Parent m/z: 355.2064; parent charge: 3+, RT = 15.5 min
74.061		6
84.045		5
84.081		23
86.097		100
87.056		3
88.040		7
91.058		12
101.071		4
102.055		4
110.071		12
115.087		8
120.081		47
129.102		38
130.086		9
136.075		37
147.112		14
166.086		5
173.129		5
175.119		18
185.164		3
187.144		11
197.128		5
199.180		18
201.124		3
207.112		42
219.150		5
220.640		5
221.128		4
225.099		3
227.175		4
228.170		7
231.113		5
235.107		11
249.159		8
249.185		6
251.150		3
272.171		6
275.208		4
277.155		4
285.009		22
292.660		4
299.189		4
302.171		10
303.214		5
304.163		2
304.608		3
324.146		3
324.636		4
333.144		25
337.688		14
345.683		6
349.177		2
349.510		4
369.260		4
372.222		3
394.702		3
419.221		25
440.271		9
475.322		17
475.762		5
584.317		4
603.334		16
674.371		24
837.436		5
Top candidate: IIYAYHKR, firm, 99%
Formula: C51H78N14O11
Precursor error: -0.1 ppm
Backbone bonds with an ion: 7 of 7
From protein: Uncharacterized protein (107980454, A0A7M7QVB9)
Position in protein: 656-663
Organism: Nasonia vitripennis
Order not shown by the fragments: none
Fragment assignments:
74.061		6 (?)
84.045		5 (?)
84.081		23 (imm. K-NH3)
86.097		100 (imm. L/I)
87.056		3 (?)
88.040		7 (?)
91.058		12 (?)
101.071		4 (?)
102.055		4 (?)
110.071		12 (imm. H)
115.087		8 (?)
120.081		47 (?)
129.102		38 (?)
130.086		9 (?)
136.075		37 (imm. Y)
147.112		14 (?)
166.086		5 (?)
173.129		5 (?)
175.119		18 (y1)
185.164		3 (?)
187.144		11 (?)
197.128		5 (?)
199.180		18 (a2)
201.124		3 (?)
207.112		42 (internal-YA-CO)
219.150		5 (?)
220.640		5 (y3++)
221.128		4 (?)
225.099		3 (?)
227.175		4 (b2)
228.170		7 (?)
231.113		5 (?)
235.107		11 (internal-YA)
249.159		8 (internal-IY-CO)
249.185		6 (?)
251.150		3 (?)
272.171		6 (?)
275.208		4 (?)
277.155		4 (internal-IY)
285.009		22 (?)
292.660		4 (?)
299.189		4 (?)
302.171		10 (y4++)
303.214		5 (y2)
304.163		2 (?)
304.608		3 (?)
324.146		3 (?)
324.636		4 (?)
333.144		25 (?)
337.688		14 (y5++)
345.683		6 (?)
349.177		2 (?)
349.510		4 (?)
369.260		4 (?)
372.222		3 (?)
394.702		3 (?)
419.221		25 (y6++)
440.271		9 (y3)
475.322		17 (?)
475.762		5 (y7++)
584.317		4 (?)
603.334		16 (y4)
674.371		24 (y5)
837.436		5 (y6)

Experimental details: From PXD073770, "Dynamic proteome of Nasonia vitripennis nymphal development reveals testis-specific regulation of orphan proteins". This sample is of Nasonia vitripennis origin. The peptides come from proteins digested with trypsin. Instrument for these spectra: Q Exactive HF.